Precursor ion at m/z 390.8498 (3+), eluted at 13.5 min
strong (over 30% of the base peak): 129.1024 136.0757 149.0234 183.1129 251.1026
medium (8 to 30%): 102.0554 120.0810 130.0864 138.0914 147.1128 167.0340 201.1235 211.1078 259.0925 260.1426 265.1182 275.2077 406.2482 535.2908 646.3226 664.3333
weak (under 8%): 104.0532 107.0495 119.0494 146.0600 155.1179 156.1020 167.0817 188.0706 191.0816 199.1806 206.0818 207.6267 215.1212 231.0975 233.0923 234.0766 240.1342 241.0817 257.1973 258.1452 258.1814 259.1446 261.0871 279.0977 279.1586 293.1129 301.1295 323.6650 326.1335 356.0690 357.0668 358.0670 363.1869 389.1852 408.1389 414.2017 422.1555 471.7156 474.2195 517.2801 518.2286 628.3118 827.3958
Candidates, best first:
#1 EVDYEEMKK, 99%
Mods: none
Formula: C50H79N11O19S
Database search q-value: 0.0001
Protein match: Desmoglein-2 (Dsg2, O55111)
Position in protein: 344-352
Neutral mass: 1169.528 Da
Residues the ladder does not order: E1-V2
Ions assigned: 102.0554 a1 | 104.0532 immonium M | 129.1024 y1-H2O | 130.0864 y1-NH3 | 136.0757 immonium Y | 147.1128 y1 | 201.1235 a2 | 211.1078 b2-H2O | 257.1973 y2-H2O | 258.1814 y2-NH3 | 259.1446 y4-H2O²⁺ | 275.2077 y2 | 323.6650 y5-H2O²⁺ | 326.1335 b3-H2O | 389.1852 internal-EMK | 406.2482 y3 | 408.1389 internal-DYE | 414.2017 y6²⁺ | 422.1555 internal-YEE | 471.7156 y7²⁺ | 517.2801 y4-H2O | 518.2286 internal-EEMK | 535.2908 y4 | 646.3226 y5-H2O | 664.3333 y5 | 827.3958 y6

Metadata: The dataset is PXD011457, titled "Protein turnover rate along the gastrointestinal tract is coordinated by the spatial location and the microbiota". Sample species: Mus musculus. Sample conditions: fraction: SAX fraction pH 3. Cleaved with trypsin. MS/MS fragmentation: HCD.